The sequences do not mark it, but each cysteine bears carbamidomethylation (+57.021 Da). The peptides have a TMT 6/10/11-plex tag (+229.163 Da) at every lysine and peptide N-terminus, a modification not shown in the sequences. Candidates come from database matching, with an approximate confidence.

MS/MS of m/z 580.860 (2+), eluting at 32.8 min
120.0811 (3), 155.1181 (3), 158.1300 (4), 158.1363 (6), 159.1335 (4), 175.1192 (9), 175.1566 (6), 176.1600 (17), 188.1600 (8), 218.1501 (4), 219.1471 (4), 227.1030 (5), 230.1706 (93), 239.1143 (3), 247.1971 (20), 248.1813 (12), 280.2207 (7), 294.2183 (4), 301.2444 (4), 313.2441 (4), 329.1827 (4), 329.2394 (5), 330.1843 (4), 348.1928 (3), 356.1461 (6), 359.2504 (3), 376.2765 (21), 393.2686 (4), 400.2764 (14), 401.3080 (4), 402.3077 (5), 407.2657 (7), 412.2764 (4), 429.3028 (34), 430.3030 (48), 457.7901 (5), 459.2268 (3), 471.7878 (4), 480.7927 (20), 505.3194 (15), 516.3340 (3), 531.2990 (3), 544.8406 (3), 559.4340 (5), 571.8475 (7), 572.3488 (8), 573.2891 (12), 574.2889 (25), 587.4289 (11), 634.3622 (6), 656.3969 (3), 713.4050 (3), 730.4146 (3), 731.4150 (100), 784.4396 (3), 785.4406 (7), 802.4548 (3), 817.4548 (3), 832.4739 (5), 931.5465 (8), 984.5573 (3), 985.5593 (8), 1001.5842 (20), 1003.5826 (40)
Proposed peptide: VAAGQEK
How sure: fairly high
Mods: only the fixed ones | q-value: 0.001 | Protein match: RING finger protein 141 (Rnf141, Q99MB7) | Species: Mus musculus | Measured neutral mass: 1159.705 Da | Order taken from the database: A3-Q5
Annotation: 230.1706 [cleaved tag], 301.2444 [a1], 329.2394 [b1], 359.2504 [y1-NH3], 376.2765 [y1], 400.2764 [b2], 505.3194 [y2], 571.8475 [precursor-H2O++], 572.3488 [precursor-NH3++], 656.3969 [b5], 785.4406 [b6], 832.4739 [y6]

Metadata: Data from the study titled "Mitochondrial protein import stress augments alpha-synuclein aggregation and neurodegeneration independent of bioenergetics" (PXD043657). The sample under study is from Mus musculus. Recorded for this sample: material: spinal cord, Triton X-100 insoluble fraction; extract: 0.5% Triton X-100 insoluble fraction. Protein digestion was performed with trypsin. Note that the instrument was Orbitrap Fusion Lumos.